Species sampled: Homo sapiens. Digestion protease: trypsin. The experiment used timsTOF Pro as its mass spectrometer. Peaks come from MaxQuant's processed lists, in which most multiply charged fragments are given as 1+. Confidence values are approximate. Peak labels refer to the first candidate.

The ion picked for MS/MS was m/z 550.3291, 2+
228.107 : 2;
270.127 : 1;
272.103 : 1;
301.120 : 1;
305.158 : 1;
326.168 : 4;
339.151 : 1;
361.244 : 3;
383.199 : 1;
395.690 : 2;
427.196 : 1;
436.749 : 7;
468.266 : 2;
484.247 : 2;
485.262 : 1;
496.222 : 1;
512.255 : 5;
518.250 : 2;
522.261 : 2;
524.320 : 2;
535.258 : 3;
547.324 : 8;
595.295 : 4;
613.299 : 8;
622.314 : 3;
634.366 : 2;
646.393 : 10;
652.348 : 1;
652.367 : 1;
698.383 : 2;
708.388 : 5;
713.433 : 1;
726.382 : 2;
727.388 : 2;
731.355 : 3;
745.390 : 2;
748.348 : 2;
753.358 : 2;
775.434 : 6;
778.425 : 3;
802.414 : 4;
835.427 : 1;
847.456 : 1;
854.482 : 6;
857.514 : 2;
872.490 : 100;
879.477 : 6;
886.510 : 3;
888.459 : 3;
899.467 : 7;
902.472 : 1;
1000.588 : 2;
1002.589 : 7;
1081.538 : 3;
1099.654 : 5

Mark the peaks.
872.490 = y7, 646.393 = y5, 547.324 = y4, 613.299 = int(PEVWT), 436.749 = y7^2+, 854.482 = y7-H2O, 775.434 = y6, 1099.654 = p, 361.244 = y3, 1000.588 = y8, 468.266 = b8-H2O^2+, 726.382 = int(PEVWTL)

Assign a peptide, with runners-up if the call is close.
VKPEVWTLK (99%)

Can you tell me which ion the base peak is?
Identity of m/z 872.490: y7 - the last 7 residues (PEVWTLK), charge 1+.